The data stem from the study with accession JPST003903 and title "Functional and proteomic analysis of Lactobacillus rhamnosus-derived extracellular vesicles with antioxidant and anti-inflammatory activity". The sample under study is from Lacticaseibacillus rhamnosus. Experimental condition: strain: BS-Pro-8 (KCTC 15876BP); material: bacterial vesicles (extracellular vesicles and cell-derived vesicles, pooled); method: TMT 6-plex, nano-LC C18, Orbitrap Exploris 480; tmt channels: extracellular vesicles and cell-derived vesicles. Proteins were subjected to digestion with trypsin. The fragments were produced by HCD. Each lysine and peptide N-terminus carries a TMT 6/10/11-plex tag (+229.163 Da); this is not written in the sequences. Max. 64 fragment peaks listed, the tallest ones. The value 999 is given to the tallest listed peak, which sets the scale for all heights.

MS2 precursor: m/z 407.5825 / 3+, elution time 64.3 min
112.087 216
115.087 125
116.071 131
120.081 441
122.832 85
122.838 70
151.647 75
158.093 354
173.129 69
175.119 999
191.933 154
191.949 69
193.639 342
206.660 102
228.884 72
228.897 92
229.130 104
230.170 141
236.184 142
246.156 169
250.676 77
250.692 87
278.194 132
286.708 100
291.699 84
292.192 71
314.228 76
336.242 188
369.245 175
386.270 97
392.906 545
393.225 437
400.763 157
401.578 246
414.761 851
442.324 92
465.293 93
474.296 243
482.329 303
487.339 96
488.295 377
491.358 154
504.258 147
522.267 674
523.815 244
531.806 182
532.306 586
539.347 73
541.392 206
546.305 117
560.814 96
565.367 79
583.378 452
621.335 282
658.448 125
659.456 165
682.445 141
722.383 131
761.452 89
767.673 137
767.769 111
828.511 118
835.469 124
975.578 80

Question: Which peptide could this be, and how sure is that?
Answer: RLTVEFAR
Chance of being right: 99%

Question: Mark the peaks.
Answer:
| m/z | ion |
|---|---|
| 112.087 | imm R-NH3 |
| 120.081 | imm F |
| 158.093 | y1-NH3 |
| 175.119 | y1 |
| 193.639 | b1²⁺ |
| 229.130 | y2-NH3 |
| 230.170 | tag ion |
| 246.156 | y2 |
| 291.699 | b3-H2O²⁺ |
| 292.192 | b3-NH3²⁺ |
| 386.270 | b1 |
| 393.225 | y3 |
| 401.578 | prec-H2O³⁺ |
| 414.761 | b5²⁺ |
| 482.329 | b2-NH3 |
| 488.295 | b6²⁺ |
| 504.258 | y4-H2O |
| 522.267 | y4 |
| 523.815 | b7²⁺ |
| 583.378 | b3-NH3 |
| 621.335 | y5 |
| 682.445 | b4-NH3 |
| 722.383 | y6 |
| 828.511 | b5 |
| 835.469 | y7 |
| 975.578 | b6 |

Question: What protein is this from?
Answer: Phosphopantetheine adenylyltransferase (coaD, A0A7Y7QDP3), residues 74 to 81.

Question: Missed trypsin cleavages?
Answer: Count: 1. Location: after R1.

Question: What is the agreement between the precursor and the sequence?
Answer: A theoretical m/z of 407.5819 puts the error at +1.4 ppm.

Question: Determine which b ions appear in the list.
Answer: b1, b5, b6 and b7.